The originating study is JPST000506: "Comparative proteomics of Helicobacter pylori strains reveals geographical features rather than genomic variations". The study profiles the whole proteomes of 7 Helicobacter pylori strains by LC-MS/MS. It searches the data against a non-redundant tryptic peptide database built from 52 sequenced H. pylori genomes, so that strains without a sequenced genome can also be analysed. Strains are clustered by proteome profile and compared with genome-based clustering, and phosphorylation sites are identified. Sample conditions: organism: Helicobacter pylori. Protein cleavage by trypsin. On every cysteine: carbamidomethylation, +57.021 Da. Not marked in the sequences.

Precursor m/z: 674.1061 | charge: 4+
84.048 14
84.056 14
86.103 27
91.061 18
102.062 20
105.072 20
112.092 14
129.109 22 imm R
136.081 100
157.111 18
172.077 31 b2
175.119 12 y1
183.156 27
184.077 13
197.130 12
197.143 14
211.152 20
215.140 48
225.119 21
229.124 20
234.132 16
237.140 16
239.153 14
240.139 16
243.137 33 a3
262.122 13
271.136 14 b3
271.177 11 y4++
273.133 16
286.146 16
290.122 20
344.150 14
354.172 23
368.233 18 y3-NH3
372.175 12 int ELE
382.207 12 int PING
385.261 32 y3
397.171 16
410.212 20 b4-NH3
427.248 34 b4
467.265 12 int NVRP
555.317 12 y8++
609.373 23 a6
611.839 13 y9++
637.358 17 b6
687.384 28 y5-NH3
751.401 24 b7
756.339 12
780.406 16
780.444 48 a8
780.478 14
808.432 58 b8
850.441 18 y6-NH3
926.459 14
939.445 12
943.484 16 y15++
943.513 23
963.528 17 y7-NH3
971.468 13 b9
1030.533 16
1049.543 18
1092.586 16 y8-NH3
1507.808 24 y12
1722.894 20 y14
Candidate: GNVRPINGYSQGVELELYYRPIR
Chance of being right: 0.99
Matched intensity: 46% | Precursor neutral mass: 2692.395 Da | Stretches of unproven order: G1-N2, P5-I6, S10-Q11, G12-E14, E16-Y19, P21-I22